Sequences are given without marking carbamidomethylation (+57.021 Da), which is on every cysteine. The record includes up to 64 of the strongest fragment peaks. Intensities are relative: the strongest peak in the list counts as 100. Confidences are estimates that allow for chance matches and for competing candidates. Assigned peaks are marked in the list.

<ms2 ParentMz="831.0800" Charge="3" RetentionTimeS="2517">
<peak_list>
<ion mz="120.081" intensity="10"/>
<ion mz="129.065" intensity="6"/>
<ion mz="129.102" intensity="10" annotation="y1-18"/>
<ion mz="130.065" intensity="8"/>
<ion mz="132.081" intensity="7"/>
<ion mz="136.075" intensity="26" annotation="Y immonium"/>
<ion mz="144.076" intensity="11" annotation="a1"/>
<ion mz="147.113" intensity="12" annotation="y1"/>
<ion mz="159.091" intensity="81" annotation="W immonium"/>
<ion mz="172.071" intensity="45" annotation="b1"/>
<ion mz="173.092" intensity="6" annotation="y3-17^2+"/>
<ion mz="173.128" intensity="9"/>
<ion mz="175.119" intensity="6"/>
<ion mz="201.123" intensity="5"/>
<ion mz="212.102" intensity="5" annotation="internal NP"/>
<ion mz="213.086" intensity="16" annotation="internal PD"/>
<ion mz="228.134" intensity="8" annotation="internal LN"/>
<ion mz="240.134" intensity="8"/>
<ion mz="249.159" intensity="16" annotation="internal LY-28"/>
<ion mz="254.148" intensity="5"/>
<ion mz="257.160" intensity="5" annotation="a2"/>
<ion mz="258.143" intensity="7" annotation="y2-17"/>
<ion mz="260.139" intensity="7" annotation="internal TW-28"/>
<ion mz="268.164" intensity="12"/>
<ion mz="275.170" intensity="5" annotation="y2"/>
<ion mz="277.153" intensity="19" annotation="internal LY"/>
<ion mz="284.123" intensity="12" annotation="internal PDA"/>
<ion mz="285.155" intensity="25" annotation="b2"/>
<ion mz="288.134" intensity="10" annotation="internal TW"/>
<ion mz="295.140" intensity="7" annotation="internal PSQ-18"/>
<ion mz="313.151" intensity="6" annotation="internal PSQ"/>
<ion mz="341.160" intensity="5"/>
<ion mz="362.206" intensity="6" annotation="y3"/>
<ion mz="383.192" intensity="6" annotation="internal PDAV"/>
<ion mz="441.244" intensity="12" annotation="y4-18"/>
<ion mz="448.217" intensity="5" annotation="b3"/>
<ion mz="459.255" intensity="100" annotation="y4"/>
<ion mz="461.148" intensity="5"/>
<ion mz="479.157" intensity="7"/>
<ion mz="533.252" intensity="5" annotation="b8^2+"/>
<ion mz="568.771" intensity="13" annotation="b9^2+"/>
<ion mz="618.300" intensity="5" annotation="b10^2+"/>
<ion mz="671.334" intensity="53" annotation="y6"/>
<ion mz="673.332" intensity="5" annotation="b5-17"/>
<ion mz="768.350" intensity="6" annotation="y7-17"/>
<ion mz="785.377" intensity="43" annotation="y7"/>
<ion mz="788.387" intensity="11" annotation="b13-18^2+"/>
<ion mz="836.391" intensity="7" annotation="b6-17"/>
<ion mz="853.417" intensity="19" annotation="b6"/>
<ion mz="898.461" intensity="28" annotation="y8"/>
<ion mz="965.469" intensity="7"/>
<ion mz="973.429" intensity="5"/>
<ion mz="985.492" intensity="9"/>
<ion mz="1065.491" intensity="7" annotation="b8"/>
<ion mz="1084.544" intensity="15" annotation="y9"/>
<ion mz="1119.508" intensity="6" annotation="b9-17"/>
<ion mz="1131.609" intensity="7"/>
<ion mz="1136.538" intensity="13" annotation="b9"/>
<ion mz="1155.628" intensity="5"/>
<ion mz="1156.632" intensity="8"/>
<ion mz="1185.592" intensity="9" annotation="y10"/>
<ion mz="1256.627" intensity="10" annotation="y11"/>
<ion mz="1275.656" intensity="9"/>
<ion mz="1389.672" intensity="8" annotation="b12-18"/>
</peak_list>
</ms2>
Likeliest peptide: (+43.01)-QLYNKYPDAVATWLNPDPSQK
Match confidence: 0.99
Alternatives: none found
Elemental formula: C113H167N29O35
Monoisotopic mass: 2490.2179 Da
Intensity explained: 84%
Bond coverage: 16 of 20
Organism: Homo sapiens
Precursor neutral mass: 2490.218 Da

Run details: The sample is from Homo sapiens. Recorded for this sample: material: urine; clinical group: healthy; extract: protein fraction (ultrafiltration retentate, digested); fraction: fraction 3-5; method: LC-MS/MS, Q Exactive. How were the ions fragmented? By HCD.